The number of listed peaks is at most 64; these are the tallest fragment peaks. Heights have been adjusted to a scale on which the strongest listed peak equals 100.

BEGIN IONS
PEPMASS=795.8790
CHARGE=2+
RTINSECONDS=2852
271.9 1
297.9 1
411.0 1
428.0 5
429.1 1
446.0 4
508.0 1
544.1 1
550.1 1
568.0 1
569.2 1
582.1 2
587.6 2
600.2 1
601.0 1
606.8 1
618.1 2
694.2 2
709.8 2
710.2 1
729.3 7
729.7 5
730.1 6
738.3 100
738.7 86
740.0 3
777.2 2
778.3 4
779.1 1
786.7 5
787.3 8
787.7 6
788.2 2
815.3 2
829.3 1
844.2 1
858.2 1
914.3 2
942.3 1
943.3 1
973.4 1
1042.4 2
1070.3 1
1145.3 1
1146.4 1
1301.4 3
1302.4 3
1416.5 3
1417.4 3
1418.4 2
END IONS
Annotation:
y3 +RDR: 446.0
y5 +GD: 618.1
y14++: 738.3
b9: 844.2
b12 +EGD: 1145.3
b13 +R: 1301.4
b14 +D: 1416.5
y3-H2O: 428.0
precursor-H2O++: 786.7
b12 iso1: 1146.4
b13 iso1: 1302.4
b14 iso1: 1417.4
Best candidate: DGPFSGALVEGDRDR
Est. probability: 0.99
Precursor mass error: +0.0 ppm
Intensity explained: 44%
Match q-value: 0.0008
Precursor neutral mass: 1589.743 Da

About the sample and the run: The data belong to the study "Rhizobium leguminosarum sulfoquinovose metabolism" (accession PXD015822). Source organism: Rhizobium cf. leguminosarum. The sample: material: whole cell lysate; treatment: sulfoquinovose. Peptides were produced with trypsin as the protease. Instrument and fragmentation method: LTQ Orbitrap Elite, CID. Low-resolution MS/MS; allow 0.5 m/z on fragment masses.